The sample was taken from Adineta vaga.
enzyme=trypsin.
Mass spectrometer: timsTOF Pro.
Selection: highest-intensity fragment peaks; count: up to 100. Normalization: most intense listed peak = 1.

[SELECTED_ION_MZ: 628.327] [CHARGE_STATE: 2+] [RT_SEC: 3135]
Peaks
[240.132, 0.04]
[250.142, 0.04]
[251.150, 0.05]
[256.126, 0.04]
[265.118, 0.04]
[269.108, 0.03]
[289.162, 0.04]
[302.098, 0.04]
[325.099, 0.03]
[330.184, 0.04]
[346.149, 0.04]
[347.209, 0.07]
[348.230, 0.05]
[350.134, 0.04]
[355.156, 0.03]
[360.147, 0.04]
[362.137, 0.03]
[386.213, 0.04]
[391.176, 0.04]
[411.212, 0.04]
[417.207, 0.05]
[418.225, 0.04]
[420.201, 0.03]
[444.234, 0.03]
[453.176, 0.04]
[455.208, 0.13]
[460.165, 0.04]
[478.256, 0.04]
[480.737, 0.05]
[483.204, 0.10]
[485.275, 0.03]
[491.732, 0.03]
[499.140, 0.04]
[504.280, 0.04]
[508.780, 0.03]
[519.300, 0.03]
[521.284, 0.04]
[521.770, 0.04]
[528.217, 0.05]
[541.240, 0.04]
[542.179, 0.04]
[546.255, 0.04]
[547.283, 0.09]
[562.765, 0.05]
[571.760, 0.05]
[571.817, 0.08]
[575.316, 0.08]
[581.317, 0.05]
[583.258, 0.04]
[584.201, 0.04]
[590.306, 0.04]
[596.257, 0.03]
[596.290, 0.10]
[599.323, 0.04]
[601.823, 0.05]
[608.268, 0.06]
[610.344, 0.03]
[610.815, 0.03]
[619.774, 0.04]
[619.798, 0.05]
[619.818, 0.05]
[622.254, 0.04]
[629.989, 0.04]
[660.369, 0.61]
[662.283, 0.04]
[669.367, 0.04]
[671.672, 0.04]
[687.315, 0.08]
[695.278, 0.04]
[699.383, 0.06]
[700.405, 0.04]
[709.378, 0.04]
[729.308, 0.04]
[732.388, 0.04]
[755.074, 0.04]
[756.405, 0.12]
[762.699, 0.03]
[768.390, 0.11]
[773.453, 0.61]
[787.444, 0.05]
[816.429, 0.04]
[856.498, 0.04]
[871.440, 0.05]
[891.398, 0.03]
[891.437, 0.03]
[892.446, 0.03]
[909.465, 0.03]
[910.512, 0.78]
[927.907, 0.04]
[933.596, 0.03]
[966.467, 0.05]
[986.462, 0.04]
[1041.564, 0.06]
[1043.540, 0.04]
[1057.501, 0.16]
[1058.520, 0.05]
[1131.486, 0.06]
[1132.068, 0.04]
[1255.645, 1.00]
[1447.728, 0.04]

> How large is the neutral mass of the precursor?
Multiplying (m/z − 1.00728) by 2 gives a neutral mass of 1254.639 Da.

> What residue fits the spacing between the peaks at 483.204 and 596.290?
The gap equals 113.086 and corresponds to leucine or isoleucine (L/I), which has a residue mass of 113.084.

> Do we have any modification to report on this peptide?
None to report.

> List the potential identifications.
DVMHIIAETAR
Chance of being right: 99%
Alternative assignments: none close

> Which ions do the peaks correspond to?
m/z 330.184: y(3)-NH3
m/z 346.149: b(3)
m/z 347.209: y(3)
m/z 455.208: a(4)
m/z 483.204: b(4)
m/z 521.284: y(9)++
m/z 547.283: y(5)
m/z 596.290: b(5)
m/z 619.818: prec-NH3++
m/z 660.369: y(6)
m/z 709.378: b(6)
m/z 773.453: y(7)
m/z 891.437: b(8)-H2O
m/z 892.446: b(8)-H2O 13C
m/z 909.465: b(8)
m/z 910.512: y(8)
m/z 1041.564: y(9)

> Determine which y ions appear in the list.
y3, y5, y6, y7, y8 and y9.

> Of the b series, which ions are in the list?
b3, b4, b5, b6 and b8.

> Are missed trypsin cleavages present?
Missed sites: 0.

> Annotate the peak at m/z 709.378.
What appears at m/z 709.378 is b(6), namely the first 6 residues (DVMHII), charge 1+.